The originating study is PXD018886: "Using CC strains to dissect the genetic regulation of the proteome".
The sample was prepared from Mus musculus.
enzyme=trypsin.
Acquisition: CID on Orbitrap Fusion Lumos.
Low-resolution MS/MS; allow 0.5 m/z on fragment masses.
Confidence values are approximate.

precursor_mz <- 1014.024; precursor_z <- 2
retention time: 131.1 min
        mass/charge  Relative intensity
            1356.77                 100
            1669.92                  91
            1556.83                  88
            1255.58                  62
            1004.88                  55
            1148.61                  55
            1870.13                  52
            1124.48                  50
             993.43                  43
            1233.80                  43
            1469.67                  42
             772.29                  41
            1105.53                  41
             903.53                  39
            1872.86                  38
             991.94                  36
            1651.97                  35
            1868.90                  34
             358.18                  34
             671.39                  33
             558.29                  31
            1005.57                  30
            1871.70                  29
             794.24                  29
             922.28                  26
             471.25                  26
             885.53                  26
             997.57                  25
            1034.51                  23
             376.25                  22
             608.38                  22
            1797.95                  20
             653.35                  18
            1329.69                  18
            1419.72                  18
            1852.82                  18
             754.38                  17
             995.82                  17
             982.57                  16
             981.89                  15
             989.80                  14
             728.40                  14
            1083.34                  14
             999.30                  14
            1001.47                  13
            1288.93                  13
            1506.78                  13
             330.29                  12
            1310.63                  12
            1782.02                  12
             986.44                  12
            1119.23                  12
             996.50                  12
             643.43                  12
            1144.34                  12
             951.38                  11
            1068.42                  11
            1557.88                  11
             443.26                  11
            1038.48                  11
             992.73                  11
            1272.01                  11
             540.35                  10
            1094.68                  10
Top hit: (tmt)-QLSLTMMAQWSQFAR (secure)
Mods: a TMT 6/10/11-plex tag on the N-terminus
Formula: C87[13C]4H144N23[15N]O24S2
Theoretical neutral mass: 2026.0331 Da
Bonds covered: 13 of 14
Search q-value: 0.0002
Observed mass: 2026.033 Da
Fragment annotation: 330.29 a1; 358.18 b1; 376.25 y3-NH3; 443.26 a2; 471.25 b2; 540.35 b3-H2O; 558.29 b3; 608.38 y5; 643.43 a4; 653.35 b4-H2O; 671.39 b4; 754.38 b5-H2O; 772.29 b5; 794.24 y6; 885.53 b6-H2O; 903.53 b6; 922.28 y7; 993.43 y8; 1004.88 prec-H2O++; 1034.51 b7; 1105.53 b8; 1124.48 y9; 1233.80 b9; 1255.58 y10; 1356.77 y11; 1419.72 b10; 1469.67 y12; 1506.78 b11; 1556.83 y13; 1557.88 y13 13C; 1669.92 y14; 1782.02 b13; 1852.82 b14